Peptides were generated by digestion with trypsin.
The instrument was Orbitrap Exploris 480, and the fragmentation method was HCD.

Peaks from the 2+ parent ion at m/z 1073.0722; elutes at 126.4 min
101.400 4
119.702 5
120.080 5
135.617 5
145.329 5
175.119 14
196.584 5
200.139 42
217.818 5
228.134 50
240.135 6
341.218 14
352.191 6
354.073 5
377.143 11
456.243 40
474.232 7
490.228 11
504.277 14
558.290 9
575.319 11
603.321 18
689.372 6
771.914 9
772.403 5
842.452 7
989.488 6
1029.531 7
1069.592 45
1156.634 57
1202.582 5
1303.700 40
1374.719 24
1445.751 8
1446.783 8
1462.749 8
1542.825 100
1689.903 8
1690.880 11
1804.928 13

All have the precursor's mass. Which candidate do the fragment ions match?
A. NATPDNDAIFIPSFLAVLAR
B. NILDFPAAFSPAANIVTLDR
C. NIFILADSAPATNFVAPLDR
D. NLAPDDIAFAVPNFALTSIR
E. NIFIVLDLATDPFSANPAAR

Select B (NILDFPAAFSPAANIVTLDR).

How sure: 99%
Explained peaks:
120.08: immonium F
175.12: y1
200.14: a2
228.13: b2
240.14: int. PAA
341.22: b3
456.24: b4
474.23: int. PAAFS
504.28: y4
575.32: a5
603.32: b5
771.91: y15++
842.45: b8
1069.59: y10
1156.63: y11
1303.70: y12
1374.72: y13
1445.75: y14
1542.83: b15
1689.90: y16
1804.93: y17